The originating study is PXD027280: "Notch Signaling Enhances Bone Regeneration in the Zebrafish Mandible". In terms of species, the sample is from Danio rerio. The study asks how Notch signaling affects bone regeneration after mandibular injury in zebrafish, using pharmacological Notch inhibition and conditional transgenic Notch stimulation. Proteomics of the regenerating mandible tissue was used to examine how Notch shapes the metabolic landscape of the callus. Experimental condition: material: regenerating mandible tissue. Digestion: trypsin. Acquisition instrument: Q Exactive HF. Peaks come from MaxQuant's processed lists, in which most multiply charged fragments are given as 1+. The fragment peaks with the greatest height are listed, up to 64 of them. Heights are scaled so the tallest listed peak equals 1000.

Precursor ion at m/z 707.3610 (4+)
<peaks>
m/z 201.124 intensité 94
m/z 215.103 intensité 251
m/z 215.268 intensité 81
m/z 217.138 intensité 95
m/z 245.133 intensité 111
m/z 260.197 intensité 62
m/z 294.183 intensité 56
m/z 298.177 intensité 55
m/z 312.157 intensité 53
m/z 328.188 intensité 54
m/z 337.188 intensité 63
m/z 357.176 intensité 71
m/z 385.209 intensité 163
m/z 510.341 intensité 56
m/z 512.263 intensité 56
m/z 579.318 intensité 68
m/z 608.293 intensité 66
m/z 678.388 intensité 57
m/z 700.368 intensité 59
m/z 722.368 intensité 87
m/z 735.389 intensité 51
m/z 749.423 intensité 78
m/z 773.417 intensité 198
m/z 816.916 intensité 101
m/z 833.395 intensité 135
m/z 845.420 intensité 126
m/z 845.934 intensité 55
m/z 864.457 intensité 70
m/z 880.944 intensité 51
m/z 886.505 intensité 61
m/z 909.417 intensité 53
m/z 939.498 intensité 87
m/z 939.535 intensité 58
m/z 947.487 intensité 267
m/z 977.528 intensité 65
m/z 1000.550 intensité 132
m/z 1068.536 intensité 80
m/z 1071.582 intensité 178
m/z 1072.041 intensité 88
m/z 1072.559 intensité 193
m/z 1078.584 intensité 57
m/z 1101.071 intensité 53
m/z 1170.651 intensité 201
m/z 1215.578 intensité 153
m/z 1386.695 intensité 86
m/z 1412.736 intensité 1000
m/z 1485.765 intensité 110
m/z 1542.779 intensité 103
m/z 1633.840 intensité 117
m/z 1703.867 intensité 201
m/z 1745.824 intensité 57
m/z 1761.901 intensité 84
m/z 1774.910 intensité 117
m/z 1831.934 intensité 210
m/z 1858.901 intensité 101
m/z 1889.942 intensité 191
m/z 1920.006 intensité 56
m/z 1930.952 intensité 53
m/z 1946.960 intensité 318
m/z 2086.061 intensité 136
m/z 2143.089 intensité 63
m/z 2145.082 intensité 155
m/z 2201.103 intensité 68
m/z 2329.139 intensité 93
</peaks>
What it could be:
1. DVLGIEGPVDAAFVC(+57.02)EDHH(+57.02)VVHIIK (20%)
2. DVLGIEGPVDAAFVC(+57.02)EDH(+57.02)HVVHIIK (20%)
3. DVLGIE(+57.02)GPVDAAFVC(+57.02)EDHHVVHIIK (10%)
4. DVLGIEGPVD(+57.02)AAFVC(+57.02)EDHHVVHIIK (10%)
5. anything else (40%)
Positional isomers that this scan does not fully resolve.
Observed mass: 2825.415 Da
Peak annotations under the best match:
<peaks>
m/z 201.124 intensité 94 ?
m/z 215.103 intensité 251 b2+
m/z 215.268 intensité 81 ?
m/z 217.138 intensité 95 ?
m/z 245.133 intensité 111 ?
m/z 260.197 intensité 62 y2+
m/z 294.183 intensité 56 ?
m/z 298.177 intensité 55 ?
m/z 312.157 intensité 53 int PVD
m/z 328.188 intensité 54 b3+
m/z 337.188 intensité 63 ?
m/z 357.176 intensité 71 int GIEG
m/z 385.209 intensité 163 b4+
m/z 510.341 intensité 56 y4+
m/z 512.263 intensité 56 ?
m/z 579.318 intensité 68 ?
m/z 608.293 intensité 66 ?
m/z 678.388 intensité 57 ?
m/z 700.368 intensité 59 ?
m/z 722.368 intensité 87 y11++
m/z 735.389 intensité 51 ?
m/z 749.423 intensité 78 ?
m/z 773.417 intensité 198 ?
m/z 816.916 intensité 101 ?
m/z 833.395 intensité 135 ?
m/z 845.420 intensité 126 y13++
m/z 845.934 intensité 55 ?
m/z 864.457 intensité 70 ?
m/z 880.944 intensité 51 y14++
m/z 886.505 intensité 61 ?
m/z 909.417 intensité 53 ?
m/z 939.498 intensité 87 ?
m/z 939.535 intensité 58 ?
m/z 947.487 intensité 267 ?
m/z 977.528 intensité 65 ?
m/z 1000.550 intensité 132 ?
m/z 1068.536 intensité 80 ?
m/z 1071.582 intensité 178 ?
m/z 1072.041 intensité 88 y18++
m/z 1072.559 intensité 193 ?
m/z 1078.584 intensité 57 ?
m/z 1101.071 intensité 53 ?
m/z 1170.651 intensité 201 ?
m/z 1215.578 intensité 153 ?
m/z 1386.695 intensité 86 ?
m/z 1412.736 intensité 1000 ?
m/z 1485.765 intensité 110 ?
m/z 1542.779 intensité 103 y12+
m/z 1633.840 intensité 117 ?
m/z 1703.867 intensité 201 ?
m/z 1745.824 intensité 57 ?
m/z 1761.901 intensité 84 ?
m/z 1774.910 intensité 117 ?
m/z 1831.934 intensité 210 y15+
m/z 1858.901 intensité 101 ?
m/z 1889.942 intensité 191 ?
m/z 1920.006 intensité 56 ?
m/z 1930.952 intensité 53 ?
m/z 1946.960 intensité 318 y16+
m/z 2086.061 intensité 136 ?
m/z 2143.089 intensité 63 y18+
m/z 2145.082 intensité 155 ?
m/z 2201.103 intensité 68 ?
m/z 2329.139 intensité 93 y20+
</peaks>